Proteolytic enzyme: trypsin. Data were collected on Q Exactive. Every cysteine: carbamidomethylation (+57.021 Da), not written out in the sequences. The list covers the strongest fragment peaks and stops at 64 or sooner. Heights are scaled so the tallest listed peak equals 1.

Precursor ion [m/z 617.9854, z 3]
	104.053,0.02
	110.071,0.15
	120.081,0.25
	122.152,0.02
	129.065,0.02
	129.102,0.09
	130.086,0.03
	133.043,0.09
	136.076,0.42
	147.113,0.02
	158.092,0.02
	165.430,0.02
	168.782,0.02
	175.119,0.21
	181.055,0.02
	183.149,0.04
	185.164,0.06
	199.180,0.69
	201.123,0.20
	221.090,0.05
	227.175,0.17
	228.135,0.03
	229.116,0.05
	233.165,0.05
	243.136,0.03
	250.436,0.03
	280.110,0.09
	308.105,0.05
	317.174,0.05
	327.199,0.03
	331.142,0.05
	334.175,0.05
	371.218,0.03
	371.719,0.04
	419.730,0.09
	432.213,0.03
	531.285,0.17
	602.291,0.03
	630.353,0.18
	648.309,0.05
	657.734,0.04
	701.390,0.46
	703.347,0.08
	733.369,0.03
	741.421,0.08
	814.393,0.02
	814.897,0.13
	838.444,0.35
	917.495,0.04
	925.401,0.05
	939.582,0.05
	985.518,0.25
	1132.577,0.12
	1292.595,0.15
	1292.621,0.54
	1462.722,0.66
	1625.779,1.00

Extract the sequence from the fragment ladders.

Precursor m/z 617.9854 at 3+ works out to 1850.934 Da neutral mass.

For the y series, read from the C-terminus and start from water plus a proton (19.018):
y1 175.119: +156.101 = R
y3 432.213: +257.094 = a gap consistent with C(+57.02) + P, or E + Q
y4 531.285: +99.072 = V
y5 630.353: +99.068 = V
y6 701.390: +71.037 = A
y7 838.444: +137.054 = H
y8 985.518: +147.074 = F
y9 1132.577: +147.059 = F
y10 1292.621: +160.044 = C(+57.02)
y12 1462.722: +170.101 = a gap consistent with A + V, or G + L/I
y13 1625.779: +163.057 = Y
The whole peptide (MH+) lies 226.16 above the last y ion, matching a mass that would fit L/I + L/I

Reading, N- to C-terminus: [226.16]Y[170.101]CFFHAVV[257.094]R (unresolved stretches are given as masses).

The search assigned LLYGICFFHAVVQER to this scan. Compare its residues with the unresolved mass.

226.16 = LL (calculated 226.168)
170.101 = GI (calculated 170.106)
257.094 = QE (calculated 257.101)
Its calculated mass is 1850.950 Da, and the precursor gives 1850.934.

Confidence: probable, 90%
Peaks accounted for: 110.07 is imm. H; 120.08 is imm. F; 133.04 is imm. C(cam); 136.08 is imm. Y; 158.09 is y1-NH3; 175.12 is y1; 199.18 is a2; 221.09 is internal YG; 227.18 is b2; 228.14 is internal VQ; 280.11 is internal CF-CO; 308.11 is internal CF; 327.20 is internal VVQ; 331.14 is internal GIC; 334.18 is internal LYG; 419.73 is y7^2+; 432.21 is y3; 531.29 is y4; 630.35 is y5; 701.39 is y6; 703.35 is y11^2+; 838.44 is y7; 985.52 is y8; 1132.58 is y9; 1292.62 is y10; 1462.72 is y12; 1625.78 is y13